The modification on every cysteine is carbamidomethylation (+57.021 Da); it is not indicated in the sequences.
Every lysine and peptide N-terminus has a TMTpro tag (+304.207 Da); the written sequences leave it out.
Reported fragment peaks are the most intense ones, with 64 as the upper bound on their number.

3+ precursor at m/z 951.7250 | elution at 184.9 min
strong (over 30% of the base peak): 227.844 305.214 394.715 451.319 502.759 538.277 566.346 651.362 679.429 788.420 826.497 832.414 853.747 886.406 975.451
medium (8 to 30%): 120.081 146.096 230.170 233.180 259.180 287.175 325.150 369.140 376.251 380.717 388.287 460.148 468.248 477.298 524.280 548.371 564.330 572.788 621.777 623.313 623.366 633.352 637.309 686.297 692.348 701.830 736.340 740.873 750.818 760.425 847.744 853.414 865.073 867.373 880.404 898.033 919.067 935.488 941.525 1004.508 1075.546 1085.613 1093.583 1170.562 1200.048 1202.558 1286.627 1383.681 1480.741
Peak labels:
451.319: y1 +K
566.346: y2 +D
679.429: y3 +L
826.497: y4 +F
941.525: y5 +D
376.251: b1 +A
477.298: b2 +T
564.330: b3 +S
651.362: b4 +S
788.420: b5 +H
394.715: b5²⁺
935.488: b6 +F
468.248: b6²⁺
1286.627: y8-H3PO4
633.352: b4-H2O
1004.508: b7-H3PO4
502.759: b7-H3PO4²⁺
1075.546: b8-H3PO4
538.277: b8-H3PO4²⁺
621.777: b9-H3PO4²⁺
686.297: b10-H3PO4²⁺
750.818: b11-H3PO4²⁺
623.366: a4
760.425: a5
919.067: prec-H3PO4³⁺
120.081: immonium F
305.214: intact tag
Ranking:
1. ATSSHFS(ph)AS(ph)EES(ph)M(ox)DFLDK, very high, 99%
Modified residues: phosphorylation on S7, phosphorylation on S9, phosphorylation on S12 and oxidation on M13
Theoretical neutral mass: 2852.1551 Da
Error: -0.7 ppm
Matched intensity: 50%
Bond coverage: 11 of 17
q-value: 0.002
From protein: MYND-type zinc finger-containing chromatin reader ZMYND8 (ZMYND8, Q9ULU4)
Species: Homo sapiens
Neutral mass: 2852.153 Da
Order not shown by the fragments: S7-M13

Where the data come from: Origin (species): Homo sapiens. Conditions of this sample: method: TMTpro 18-plex, Orbitrap HCD MS2. Protease for the digest: trypsin. The technique used to fragment the peptides was HCD.